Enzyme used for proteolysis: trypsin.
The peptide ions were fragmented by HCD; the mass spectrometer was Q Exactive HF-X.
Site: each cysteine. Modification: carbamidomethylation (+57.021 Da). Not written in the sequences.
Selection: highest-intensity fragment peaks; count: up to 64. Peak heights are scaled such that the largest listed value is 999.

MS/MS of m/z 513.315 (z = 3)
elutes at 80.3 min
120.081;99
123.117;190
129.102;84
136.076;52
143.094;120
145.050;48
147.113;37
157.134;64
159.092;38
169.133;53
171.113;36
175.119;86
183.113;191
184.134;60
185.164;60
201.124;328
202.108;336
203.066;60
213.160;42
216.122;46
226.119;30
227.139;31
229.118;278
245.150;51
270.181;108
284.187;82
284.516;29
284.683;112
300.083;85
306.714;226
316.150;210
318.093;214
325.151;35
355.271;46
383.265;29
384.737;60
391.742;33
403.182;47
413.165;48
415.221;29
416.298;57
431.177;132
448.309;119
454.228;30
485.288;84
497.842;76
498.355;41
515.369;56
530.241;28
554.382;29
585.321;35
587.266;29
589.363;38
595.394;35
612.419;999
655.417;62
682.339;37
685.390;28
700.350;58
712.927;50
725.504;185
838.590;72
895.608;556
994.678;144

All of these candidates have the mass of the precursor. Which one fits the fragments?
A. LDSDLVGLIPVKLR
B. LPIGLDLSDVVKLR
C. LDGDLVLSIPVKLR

Selected: A, LDSDLVGLIPVKLR.

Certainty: confident
Assignments: 171.113 internal-GL, 175.119 y1, 185.164 internal-LV-CO, 201.124 a2, 203.066 internal-DS, 213.160 internal-LV, 229.118 b2, 270.181 internal-LVG, 300.083 internal-DSD-H2O, 306.714 y5^2+, 316.150 b3, 318.093 internal-DSD, 383.265 internal-LVGL, 403.182 a4, 413.165 b4-H2O, 415.221 internal-SDLV, 416.298 y3, 431.177 b4, 448.309 y8^2+, 497.842 y9^2+, 515.369 y4, 554.382 y10^2+, 595.394 y5-NH3, 612.419 y5, 655.417 y12^2+, 682.339 b7-H2O, 700.350 b7, 712.927 y13^2+, 725.504 y6, 838.590 y7, 895.608 y8, 994.678 y9